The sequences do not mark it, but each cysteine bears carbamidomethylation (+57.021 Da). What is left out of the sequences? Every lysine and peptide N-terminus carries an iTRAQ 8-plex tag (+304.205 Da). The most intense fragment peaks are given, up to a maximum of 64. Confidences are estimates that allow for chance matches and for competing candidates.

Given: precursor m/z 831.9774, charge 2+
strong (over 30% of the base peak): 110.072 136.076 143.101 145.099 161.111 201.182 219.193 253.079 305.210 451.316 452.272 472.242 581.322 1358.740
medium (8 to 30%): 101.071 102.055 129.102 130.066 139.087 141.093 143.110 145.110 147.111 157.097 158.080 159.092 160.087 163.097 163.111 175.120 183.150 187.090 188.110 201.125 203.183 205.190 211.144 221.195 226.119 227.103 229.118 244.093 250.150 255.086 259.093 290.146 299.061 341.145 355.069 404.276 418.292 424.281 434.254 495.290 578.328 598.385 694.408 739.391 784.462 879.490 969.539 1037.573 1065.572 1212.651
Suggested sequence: FEIGQWFK
Confidence in the match: 99%
Theoretical neutral mass: 1661.9391 Da | Protein: Putative basement membrane-specific heparan sulfate proteoglycan core protein-like (C7M84_024879, A0A423TZT5) | Taxon: Penaeus vannamei | Measured neutral mass: 1661.940 Da | Residues the ladder does not order: G4-Q5
Fragment matches:
451.316 y_1
581.322 b_2
305.210 tag ion
452.272 b_1
879.490 b_5
694.408 b_3
159.092 imm. W
598.385 y_2
969.539 y_5
1065.572 b_6
102.055 imm. E
784.462 y_3
1037.573 a_6
101.071 imm. Q
424.281 a_1
1212.651 b_7

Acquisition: The sample material stems from Penaeus vannamei. The sample: material: hepatopancreas; treatment: white spot syndrome virus infection; time: 12 h post infection. Protease for the digest: trypsin. Mass spectrometer: Q Exactive HF.